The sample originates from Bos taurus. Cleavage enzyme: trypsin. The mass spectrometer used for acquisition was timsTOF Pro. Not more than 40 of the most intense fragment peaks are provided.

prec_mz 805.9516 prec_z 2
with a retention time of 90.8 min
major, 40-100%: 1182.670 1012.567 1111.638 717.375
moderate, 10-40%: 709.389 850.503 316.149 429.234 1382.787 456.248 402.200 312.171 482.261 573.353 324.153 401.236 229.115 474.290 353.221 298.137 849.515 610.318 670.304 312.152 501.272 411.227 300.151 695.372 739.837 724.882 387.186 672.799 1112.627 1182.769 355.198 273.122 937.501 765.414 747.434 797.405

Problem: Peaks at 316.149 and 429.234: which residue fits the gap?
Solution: Measured gap 113.085 versus residue mass 113.084: a match to leucine or isoleucine (L/I).

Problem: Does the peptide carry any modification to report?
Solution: The answer is no.

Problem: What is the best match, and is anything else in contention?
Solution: VESIAVYYLVLDVK (near certain)

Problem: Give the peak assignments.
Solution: b2 (229.115), b3-H2O (298.137), b3 (316.149), a4 (401.236), b4-H2O (411.227), b4 (429.234), y4 (474.290), b5-H2O (482.261), y5 (573.353), y7 (849.515), y8 (1012.567), y9 (1111.638), y10 (1182.670), y12 (1382.787)